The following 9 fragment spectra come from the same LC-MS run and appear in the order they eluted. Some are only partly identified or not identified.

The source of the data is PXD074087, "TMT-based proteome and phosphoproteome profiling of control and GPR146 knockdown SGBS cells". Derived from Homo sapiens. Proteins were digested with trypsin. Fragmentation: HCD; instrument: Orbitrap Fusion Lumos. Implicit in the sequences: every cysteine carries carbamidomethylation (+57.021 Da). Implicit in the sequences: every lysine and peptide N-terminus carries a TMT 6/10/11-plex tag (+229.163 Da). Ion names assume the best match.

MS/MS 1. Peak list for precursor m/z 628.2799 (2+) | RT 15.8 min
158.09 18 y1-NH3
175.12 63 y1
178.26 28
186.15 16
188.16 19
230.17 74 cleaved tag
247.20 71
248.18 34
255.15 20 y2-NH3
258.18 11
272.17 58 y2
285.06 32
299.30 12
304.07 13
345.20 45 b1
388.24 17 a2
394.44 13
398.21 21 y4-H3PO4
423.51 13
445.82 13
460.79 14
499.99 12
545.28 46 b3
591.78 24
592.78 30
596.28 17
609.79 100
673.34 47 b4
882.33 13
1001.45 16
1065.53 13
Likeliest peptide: DAEQSGS(+79.97)PR, very strong, 98%

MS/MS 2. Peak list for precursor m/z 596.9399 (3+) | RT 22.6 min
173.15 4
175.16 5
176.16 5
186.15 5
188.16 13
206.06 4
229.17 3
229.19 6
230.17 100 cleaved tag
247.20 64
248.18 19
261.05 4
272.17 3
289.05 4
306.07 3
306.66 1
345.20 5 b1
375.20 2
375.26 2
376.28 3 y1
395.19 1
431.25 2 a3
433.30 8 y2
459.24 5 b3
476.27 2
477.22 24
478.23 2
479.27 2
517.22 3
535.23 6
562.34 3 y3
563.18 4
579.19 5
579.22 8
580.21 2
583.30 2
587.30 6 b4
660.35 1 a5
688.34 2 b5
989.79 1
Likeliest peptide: DGGQTES(+79.97)NEEGK, strong, 85%

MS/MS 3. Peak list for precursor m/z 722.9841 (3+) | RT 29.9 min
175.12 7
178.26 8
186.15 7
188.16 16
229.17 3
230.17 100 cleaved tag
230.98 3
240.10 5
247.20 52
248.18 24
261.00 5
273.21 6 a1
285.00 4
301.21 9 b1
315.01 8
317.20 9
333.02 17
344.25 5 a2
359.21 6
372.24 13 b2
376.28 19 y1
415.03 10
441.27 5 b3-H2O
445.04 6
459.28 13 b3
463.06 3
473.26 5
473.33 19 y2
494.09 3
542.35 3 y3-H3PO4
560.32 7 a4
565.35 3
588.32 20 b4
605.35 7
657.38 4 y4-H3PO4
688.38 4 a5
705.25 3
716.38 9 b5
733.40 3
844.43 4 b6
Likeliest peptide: AASEQQADT(+79.97)SGGDS(+79.97)PK, weak, 50%; alternatively AASEQQADTS(+79.97)GGDS(+79.97)PK, weak, 45%

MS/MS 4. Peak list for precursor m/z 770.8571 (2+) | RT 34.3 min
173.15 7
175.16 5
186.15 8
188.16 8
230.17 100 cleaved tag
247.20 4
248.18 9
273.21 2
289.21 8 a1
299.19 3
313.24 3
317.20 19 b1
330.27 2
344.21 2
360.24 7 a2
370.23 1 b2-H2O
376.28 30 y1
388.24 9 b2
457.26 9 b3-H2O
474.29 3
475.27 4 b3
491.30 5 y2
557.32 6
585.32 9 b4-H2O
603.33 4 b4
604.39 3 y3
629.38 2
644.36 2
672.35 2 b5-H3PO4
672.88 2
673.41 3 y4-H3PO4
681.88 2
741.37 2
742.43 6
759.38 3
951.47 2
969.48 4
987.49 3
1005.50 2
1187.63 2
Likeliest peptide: SASQS(+79.97)S(+79.97)LDK, very strong, 98%

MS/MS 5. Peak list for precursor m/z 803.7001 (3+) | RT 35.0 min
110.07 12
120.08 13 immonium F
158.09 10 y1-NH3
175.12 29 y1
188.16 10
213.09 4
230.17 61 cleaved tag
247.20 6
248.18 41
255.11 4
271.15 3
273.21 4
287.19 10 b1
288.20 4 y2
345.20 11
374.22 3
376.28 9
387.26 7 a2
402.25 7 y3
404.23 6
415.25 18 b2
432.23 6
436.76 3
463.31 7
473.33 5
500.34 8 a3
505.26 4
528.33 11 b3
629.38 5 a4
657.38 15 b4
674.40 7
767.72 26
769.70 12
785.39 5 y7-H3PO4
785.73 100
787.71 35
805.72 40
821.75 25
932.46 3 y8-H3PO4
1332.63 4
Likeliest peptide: GQLERS(+79.97)PSGSAFGS(+79.97)QENLR, weak, 60%; alternatively GQLERSPSGS(+79.97)AFGS(+79.97)QENLR, very weak, 20%; alternatively GQLERSPS(+79.97)GSAFGS(+79.97)QENLR, very weak, 15%

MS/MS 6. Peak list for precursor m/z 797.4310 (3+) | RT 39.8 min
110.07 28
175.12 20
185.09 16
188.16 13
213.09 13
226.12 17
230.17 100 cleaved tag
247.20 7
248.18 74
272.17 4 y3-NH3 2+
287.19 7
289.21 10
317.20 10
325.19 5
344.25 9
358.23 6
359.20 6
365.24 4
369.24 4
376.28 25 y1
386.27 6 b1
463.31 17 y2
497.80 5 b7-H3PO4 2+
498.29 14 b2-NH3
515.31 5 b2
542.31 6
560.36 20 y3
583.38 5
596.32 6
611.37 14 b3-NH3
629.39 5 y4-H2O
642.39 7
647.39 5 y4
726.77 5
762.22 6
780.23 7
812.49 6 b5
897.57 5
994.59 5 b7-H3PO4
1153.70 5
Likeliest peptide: RELPSLS(+79.97)PAPDTGLSPSK, strong, 85%

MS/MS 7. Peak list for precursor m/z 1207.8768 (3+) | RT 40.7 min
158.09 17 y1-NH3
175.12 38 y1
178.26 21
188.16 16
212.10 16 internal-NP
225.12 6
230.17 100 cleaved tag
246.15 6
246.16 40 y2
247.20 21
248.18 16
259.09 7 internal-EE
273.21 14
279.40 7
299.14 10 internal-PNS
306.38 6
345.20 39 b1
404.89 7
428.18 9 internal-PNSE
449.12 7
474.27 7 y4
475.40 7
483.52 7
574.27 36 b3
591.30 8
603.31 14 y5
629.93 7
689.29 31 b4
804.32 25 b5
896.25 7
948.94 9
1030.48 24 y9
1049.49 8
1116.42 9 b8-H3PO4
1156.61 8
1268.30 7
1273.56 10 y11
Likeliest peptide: DNDDDQS(+79.97)DKGTYTIELENPNSEEVEAR, weak, 55%; alternatively DNDDDQSDKGTYT(+79.97)IELENPNSEEVEAR, very weak, 10%; alternatively DNDDDQSDKGT(+79.97)YTIELENPNSEEVEAR, very weak, 10%; alternatively DNDDDQSDKGTY(+79.97)TIELENPNSEEVEAR, very weak, 10%

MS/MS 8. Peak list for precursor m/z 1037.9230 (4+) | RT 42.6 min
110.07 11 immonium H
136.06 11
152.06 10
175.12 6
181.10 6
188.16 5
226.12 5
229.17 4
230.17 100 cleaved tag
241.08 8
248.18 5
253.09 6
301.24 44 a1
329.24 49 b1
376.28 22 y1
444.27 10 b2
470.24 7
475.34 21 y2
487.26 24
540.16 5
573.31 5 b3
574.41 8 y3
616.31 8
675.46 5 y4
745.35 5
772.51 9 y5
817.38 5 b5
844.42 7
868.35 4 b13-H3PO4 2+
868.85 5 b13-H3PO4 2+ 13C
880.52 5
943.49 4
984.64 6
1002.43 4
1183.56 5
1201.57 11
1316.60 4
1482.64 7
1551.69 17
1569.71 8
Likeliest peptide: VDEEDS(+79.97)DEESHHDEMS(+79.97)EQEEELEDDPTVVK, weak, 50%; alternatively VDEEDS(+79.97)DEES(+79.97)HHDEMSEQEEELEDDPTVVK, very weak, 20%; alternatively VDEEDSDEES(+79.97)HHDEMS(+79.97)EQEEELEDDPTVVK, very weak, 15%

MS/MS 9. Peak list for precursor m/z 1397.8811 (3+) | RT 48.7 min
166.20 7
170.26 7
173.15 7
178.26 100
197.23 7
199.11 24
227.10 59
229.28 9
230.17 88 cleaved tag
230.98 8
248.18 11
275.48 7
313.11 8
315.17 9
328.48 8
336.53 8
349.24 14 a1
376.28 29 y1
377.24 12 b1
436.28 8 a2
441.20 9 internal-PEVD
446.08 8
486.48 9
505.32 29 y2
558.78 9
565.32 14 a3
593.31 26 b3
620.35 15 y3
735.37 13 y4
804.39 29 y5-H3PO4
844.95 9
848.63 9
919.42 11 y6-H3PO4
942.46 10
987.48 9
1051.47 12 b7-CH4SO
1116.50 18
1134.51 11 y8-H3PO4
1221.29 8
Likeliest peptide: FSEM(+15.99)M(+15.99)NNMGGDEDVDLPEVDGADDDSQDS(+79.97)DDEK, strong, 85%